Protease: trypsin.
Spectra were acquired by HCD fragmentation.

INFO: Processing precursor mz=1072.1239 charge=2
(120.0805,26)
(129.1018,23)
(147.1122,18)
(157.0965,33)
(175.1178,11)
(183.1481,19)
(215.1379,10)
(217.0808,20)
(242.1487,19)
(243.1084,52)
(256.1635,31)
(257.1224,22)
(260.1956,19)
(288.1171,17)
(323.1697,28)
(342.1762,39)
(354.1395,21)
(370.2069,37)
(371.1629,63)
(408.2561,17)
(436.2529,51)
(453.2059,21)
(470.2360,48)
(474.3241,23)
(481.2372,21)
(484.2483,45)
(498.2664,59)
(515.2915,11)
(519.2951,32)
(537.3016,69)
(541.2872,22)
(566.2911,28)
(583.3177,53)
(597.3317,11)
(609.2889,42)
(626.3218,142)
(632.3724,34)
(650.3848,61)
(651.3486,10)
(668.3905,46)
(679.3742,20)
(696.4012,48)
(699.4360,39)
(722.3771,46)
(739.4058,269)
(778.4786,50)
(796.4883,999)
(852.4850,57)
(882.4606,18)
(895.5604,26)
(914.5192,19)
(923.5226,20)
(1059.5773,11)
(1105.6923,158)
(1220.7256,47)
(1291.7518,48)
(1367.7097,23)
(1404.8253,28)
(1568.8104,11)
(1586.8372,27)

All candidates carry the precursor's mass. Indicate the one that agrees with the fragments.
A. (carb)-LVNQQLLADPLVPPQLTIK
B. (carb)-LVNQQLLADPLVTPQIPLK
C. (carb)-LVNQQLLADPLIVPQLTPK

The answer is A. Matched ions (b and y): 18 for A, 16 for B and 14 for C.

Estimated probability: 0.99
Interpreted peaks: 147.1122 (y1 +K); 260.1956 (y2 +I); 474.3241 (y4 +LT); 699.4360 (y6 +PQ); 796.4883 (y7 +P); 895.5604 (y8 +V); 1105.6923 (y10 +PL); 1220.7256 (y11 +D); 1291.7518 (y12 +A); 1404.8253 (y13 +L); 157.0965 (b1 +(carb)-L); 256.1635 (b2 +V); 370.2069 (b3 +N); 498.2664 (b4 +Q); 626.3218 (b5 +Q); 739.4058 (b6 +L); 852.4850 (b7 +L); 923.5226 (b8 +A); 778.4786 (y7-H2O); 481.2372 (b4-NH3); 609.2889 (b5-NH3); 722.3771 (b6-NH3); 129.1018 (a1); 215.1379 (internal LT); 242.1487 (internal QL); 243.1084 (internal NQ); 257.1224 (internal QQ); 323.1697 (internal PPQ); 342.1762 (internal VNQ); 371.1629 (internal NQQ); 436.2529 (internal PPQL); 470.2360 (internal VNQQ); 484.2483 (internal NQQL); 537.3016 (internal PPQLT); 632.3724 (internal PLVPPQ); 650.3848 (internal PPQLTI)